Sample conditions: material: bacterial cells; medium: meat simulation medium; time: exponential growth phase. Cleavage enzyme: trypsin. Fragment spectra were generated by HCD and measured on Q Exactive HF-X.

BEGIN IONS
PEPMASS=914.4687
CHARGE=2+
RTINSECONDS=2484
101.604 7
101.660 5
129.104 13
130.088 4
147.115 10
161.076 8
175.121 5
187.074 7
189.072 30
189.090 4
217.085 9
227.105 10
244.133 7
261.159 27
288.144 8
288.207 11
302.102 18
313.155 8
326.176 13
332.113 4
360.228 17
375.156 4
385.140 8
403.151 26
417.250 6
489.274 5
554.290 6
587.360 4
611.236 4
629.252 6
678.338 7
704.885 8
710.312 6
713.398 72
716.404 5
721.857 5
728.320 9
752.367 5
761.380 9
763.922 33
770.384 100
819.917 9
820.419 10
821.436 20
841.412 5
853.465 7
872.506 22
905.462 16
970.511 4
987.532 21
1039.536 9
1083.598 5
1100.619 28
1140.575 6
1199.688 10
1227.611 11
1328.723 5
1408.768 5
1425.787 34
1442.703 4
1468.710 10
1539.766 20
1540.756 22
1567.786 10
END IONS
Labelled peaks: 147.115 is y1, 261.159 is y2, 360.228 is y3, 489.274 is y4, 872.506 is y7, 987.532 is y8, 1100.619 is y9, 1199.688 is y10, 1328.723 is y11, 1425.787 is y12, 713.398 is y12²⁺, 763.922 is y13²⁺, 821.436 is y14²⁺, 187.074 is b2, 302.102 is b3, 403.151 is b4, 629.252 is b6, 728.320 is b7, 1468.710 is b13, 1567.786 is b14, 841.412 is b15²⁺, 129.104 is y1-H2O, 130.088 is y1-NH3, 244.133 is y2-NH3, 970.511 is y8-NH3, 1083.598 is y9-NH3, 1408.768 is y12-NH3, 704.885 is y12-NH3²⁺, 385.140 is b4-H2O, 611.236 is b6-H2O, 710.312 is b7-H2O, 375.156 is a4, 905.462 is p-H2O²⁺, 189.090 is internal DT-CO, 217.085 is internal DT, 227.105 is internal PE, 326.176 is internal PEV, 332.113 is internal DDT, 554.290 is internal PEVID
Leading candidate: ADDTPEVIDNRLEVNK [99%]
Modifications: none
Theoretical neutral mass: 1826.9010 Da
Share of listed intensity explained: 62%
Observed mass: 1826.923 Da
Order taken from the database: A1-D2, N10-L12
Likely interfering peptide: GMVPSGASTGEHEAVELR, charge 2, m/z 913.95; its peaks: 175.121 is y1, 189.072 is b2, 288.144 is b3, 288.207 is y2, 417.250 is y3, 587.360 is y5, 716.404 is y6, 853.465 is y7, 1039.536 is y9, 1140.575 is y10, 1227.611 is y11, 1442.703 is y14, 1539.766 is y15